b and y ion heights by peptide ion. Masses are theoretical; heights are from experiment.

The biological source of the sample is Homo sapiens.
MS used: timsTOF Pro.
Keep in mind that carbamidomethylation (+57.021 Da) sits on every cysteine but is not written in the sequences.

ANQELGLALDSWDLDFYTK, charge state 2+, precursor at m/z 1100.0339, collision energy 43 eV
411.224 / 89 y3
443.188 / 100 b4
556.273 / 80 b5
613.294 / 100 b6
673.319 / 100 y5
726.378 / 70 b7
797.415 / 58 b8
910.499 / 73 b9
1289.568 / 62 y10

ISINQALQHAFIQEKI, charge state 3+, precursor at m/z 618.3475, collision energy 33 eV
389.239 / 5 y3
428.250 / 44 b4
517.298 / 14 y4
556.309 / 64 b5
557.306 / 57 y9^2
627.346 / 43 b6
630.382 / 31 y5
649.367 / 43 y11^2
713.396 / 15 y12^2
770.418 / 100 y13^2
826.960 / 47 y14^2
848.488 / 24 y7
870.476 / 63 y15^2
985.547 / 13 y8
1005.548 / 50 b9
1113.605 / 14 y9
1226.689 / 47 y10

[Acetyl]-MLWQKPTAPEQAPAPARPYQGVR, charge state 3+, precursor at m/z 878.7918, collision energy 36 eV
473.222 / 51 b3
601.280 / 29 b4
676.837 / 6 b11^2
705.884 / 6 y13^2
818.931 / 45 y15^2
854.450 / 54 y16^2
880.445 / 76 b16^2
927.476 / 23 b7
953.500 / 53 y18^2
1017.548 / 100 y19^2
1043.574 / 40 y9

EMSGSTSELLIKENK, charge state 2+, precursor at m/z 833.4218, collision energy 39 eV
390.198 / 48 y3
492.176 / 46 b5
518.293 / 100 y4
631.377 / 70 y5
744.461 / 50 y6
809.298 / 41 b8
857.545 / 45 y7
922.382 / 66 b9
1073.620 / 29 y9
1174.668 / 26 y10
1261.700 / 35 y11
1405.753 / 16 y13

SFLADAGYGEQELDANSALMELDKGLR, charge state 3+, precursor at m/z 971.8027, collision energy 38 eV
348.192 / 100 b3
419.229 / 42 b4
534.256 / 56 b5
605.293 / 37 b6
662.314 / 81 b7
673.858 / 30 y12^2
701.430 / 39 y6
766.891 / 35 y14^2
825.378 / 45 b8
951.983 / 46 y17^2
1045.015 / 18 y19^2
1126.547 / 36 y20^2
1145.635 / 24 y10
1155.057 / 16 y21^2
1190.576 / 45 y22^2
1248.090 / 23 y23^2
1283.608 / 29 y24^2
1285.092 / 27 b24^2

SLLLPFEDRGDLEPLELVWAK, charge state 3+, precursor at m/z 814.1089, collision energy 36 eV
314.207 / 87 b3
404.229 / 42 y3
427.292 / 58 b4
503.298 / 18 y4
955.561 / 40 y8
958.991 / 100 y16^2
1007.518 / 71 y17^2
1064.060 / 76 y18^2
1120.602 / 80 y19^2

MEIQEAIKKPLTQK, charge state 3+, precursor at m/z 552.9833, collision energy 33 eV
261.090 / 41 b2
376.219 / 29 y3
502.233 / 57 b4
513.837 / 57 y9^2
578.358 / 73 y10^2
586.356 / 40 y5
698.930 / 100 y12^2
714.451 / 44 y6
763.451 / 57 y13^2
842.546 / 70 y7
955.630 / 46 y8
1155.710 / 17 y10